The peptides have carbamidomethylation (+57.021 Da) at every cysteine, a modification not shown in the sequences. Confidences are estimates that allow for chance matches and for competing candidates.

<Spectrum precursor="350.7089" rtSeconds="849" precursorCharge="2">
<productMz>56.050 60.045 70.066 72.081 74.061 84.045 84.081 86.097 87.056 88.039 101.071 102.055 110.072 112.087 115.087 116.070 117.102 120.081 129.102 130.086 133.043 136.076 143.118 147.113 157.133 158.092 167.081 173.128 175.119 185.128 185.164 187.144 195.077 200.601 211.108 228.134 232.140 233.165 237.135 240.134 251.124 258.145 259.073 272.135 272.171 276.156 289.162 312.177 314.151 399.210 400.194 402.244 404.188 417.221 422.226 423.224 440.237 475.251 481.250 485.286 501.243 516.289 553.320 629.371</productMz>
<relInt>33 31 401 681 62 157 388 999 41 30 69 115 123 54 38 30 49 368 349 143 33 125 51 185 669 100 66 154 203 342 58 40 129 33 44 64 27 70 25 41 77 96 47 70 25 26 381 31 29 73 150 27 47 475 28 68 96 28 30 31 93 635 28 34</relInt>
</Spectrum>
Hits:
#1 ALVQGGR	99%
Theoretical neutral mass: 699.4028 Da; Backbone bonds with an ion: 6 of 6; Precursor neutral mass: 699.403 Da
Peak identities: 86.097 -> imm L/I, 72.081 -> imm V, 157.133 -> a2, 516.289 -> y5, 417.221 -> y4, 289.162 -> y3, 185.128 -> b2, 175.119 -> y1, 84.045 -> imm Q-NH3, 400.194 -> y4-NH3, 158.092 -> y1-NH3, 399.210 -> y4-H2O, 272.135 -> y3-NH3, 101.071 -> imm Q, 228.134 -> VQ internal, 112.087 -> imm R-NH3, 629.371 -> y6, 200.601 -> y4-NH3++, 232.140 -> y2

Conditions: Organism(s): Mytilus edulis. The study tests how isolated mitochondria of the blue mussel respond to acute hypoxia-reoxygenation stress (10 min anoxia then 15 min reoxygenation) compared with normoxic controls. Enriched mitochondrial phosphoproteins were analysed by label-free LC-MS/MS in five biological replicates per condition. Sample details: material: digestive gland mitochondria; extract: phosphoprotein enrichment; treatment: hypoxia-reoxygenation (10 min anoxia, 15 min reoxygenation). Proteolysis: trypsin. For these measurements the instrument was Q Exactive.